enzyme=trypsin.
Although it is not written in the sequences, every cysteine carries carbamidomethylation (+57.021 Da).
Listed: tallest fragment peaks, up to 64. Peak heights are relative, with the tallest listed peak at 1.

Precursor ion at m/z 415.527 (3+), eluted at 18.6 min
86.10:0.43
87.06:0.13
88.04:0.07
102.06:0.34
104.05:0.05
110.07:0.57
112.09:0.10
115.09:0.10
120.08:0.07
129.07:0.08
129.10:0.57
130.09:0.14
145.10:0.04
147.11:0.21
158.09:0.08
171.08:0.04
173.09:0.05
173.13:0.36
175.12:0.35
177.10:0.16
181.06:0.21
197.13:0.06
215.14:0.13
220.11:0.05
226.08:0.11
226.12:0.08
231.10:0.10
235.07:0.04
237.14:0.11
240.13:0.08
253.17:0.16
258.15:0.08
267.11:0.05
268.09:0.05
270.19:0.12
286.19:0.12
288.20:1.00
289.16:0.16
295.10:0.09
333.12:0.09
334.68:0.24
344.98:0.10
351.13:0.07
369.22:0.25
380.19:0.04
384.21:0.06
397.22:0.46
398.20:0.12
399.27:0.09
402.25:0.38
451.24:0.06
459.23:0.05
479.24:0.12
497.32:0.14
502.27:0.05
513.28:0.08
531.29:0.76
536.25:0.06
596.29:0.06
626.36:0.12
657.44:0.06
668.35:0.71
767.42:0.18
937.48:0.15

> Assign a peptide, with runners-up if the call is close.
ENSM(ox)VHELNR
Confidence: 0.99

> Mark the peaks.
531.29: y4
668.35: y5
110.07: immonium H
86.10: immonium L/I
402.25: y3
175.12: y1
102.06: a1
334.68: y5(2+)
767.42: y6
289.16: y2
937.48: y8-CH4SO
87.06: immonium N
226.08: b2-H2O
112.09: immonium R-NH3
513.28: y4-H2O
158.09: y1-NH3
384.21: y6(2+)
104.05: immonium M
380.19: int. HEL